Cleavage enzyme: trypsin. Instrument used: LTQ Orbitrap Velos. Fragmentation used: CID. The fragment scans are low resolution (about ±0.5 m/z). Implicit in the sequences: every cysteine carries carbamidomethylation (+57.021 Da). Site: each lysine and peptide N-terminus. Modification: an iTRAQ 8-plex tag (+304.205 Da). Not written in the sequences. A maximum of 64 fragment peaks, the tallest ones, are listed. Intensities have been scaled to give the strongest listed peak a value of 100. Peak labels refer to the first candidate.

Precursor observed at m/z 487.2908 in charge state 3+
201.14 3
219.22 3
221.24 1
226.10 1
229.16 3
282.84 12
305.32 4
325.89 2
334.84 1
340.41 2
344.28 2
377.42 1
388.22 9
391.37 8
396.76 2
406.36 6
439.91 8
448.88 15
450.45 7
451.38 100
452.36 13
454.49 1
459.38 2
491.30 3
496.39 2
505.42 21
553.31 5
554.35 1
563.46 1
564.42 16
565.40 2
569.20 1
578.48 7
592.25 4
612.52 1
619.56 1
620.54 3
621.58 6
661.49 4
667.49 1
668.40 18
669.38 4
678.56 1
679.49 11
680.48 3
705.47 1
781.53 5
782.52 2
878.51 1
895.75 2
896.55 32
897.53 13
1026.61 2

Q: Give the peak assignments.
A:
y(1) +K	451.38
y(2) +L	564.42
y(2)(2+)	282.84
y(3) +D	679.49
y(3)(2+)	340.41
y(4)(2+) +L	396.76
b(1) +T	406.36
b(2) +F	553.31
b(3) +D	668.40
b(4) +L	781.53
b(4)(2+)	391.37
b(5) +D	896.55
b(5)(2+)	448.88
b(6)(2+) +L	505.42
y(3)-H2O	661.49
b(5)-H2O(2+)	439.91
b(6)-H2O(2+)	496.39
y(4)-NH3(2+) or y(4)-H2O(2+)	388.22
y(1)+i	452.36
b(2)+i	554.35
y(2)+i	565.40
b(3)+i	669.38
y(3)+i	680.48
b(4)+i	782.52
b(5)+i	897.53

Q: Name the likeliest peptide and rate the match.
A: TFDLDLK
ID confidence: very strong, 99%

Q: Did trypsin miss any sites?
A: None were missed.